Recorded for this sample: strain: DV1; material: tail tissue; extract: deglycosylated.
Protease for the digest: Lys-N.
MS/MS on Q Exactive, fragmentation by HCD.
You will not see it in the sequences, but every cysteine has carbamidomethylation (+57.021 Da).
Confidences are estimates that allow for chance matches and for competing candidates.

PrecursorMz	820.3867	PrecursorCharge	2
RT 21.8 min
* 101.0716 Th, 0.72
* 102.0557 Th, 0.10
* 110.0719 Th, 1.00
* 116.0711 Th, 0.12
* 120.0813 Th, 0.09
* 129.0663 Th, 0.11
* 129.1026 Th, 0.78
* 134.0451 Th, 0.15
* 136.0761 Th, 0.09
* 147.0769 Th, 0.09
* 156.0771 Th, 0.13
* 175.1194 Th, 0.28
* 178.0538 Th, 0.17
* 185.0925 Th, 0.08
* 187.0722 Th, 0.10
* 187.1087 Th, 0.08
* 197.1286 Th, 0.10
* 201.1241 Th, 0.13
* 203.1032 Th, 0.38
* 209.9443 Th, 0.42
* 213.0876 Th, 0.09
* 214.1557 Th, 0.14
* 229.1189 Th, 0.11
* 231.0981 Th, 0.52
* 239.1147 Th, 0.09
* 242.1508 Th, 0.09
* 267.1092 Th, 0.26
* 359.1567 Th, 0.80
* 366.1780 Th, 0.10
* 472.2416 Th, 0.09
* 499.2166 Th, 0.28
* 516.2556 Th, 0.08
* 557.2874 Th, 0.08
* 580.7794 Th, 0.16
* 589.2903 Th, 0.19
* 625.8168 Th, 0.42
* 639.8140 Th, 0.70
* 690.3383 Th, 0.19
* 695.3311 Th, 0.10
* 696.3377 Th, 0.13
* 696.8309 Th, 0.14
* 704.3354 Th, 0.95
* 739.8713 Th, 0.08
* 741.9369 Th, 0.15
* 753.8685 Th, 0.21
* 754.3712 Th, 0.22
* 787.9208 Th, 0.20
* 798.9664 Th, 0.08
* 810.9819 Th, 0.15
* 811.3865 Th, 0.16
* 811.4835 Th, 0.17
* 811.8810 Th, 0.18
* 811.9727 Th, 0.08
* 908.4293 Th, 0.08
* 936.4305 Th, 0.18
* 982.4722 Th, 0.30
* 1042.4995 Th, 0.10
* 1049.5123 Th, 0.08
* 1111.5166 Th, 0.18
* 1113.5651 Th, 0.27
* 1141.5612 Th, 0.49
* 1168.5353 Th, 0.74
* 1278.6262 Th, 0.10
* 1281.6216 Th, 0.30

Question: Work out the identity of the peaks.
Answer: 134.0451 = y1 | 499.2166 = y4 | 982.4722 = y9 | 1111.5166 = y10 | 1168.5353 = y11 | 1281.6216 = y12 | 231.0981 = b2 | 359.1567 = b3 | 472.2416 = b4 | 1042.4995 = b10 | 1141.5612 = b11 | 1278.6262 = b12 | 639.8140 = b12^2 | 704.3354 = b13^2 | 753.8685 = b14^2 | 908.4293 = y8-NH3 | 696.3377 = y13-H2O^2 | 696.8309 = y13-NH3^2 | 213.0876 = b2-H2O | 695.3311 = b13-H2O^2 | 203.1032 = a2 | 1113.5651 = a11 | 811.3865 = p-H2O^2 | 811.8810 = p-NH3^2 | 187.0722 = GE internal | 201.1241 = EV-CO internal | 214.1557 = QL-CO internal | 229.1189 = EV internal | 239.1147 = HE-CO internal | 242.1508 = QL internal | 267.1092 = HE internal | 366.1780 = VHE internal | 101.0716 = Q immonium | 102.0557 = E immonium | 110.0719 = H immonium | 754.3712 = b14^2 iso1

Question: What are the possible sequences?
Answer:
1) TEQLGEGGRNVHEVD - very strong, 99%

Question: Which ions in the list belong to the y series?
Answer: y1, y4, y9, y10, y11 and y12.

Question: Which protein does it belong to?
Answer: Paramyosin (A0A1I8H0I2), residues 1560 to 1574; number of other genes with the same peptide: 11.

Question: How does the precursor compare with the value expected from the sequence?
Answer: The error is -0.6 ppm relative to the theoretical m/z of 820.3872.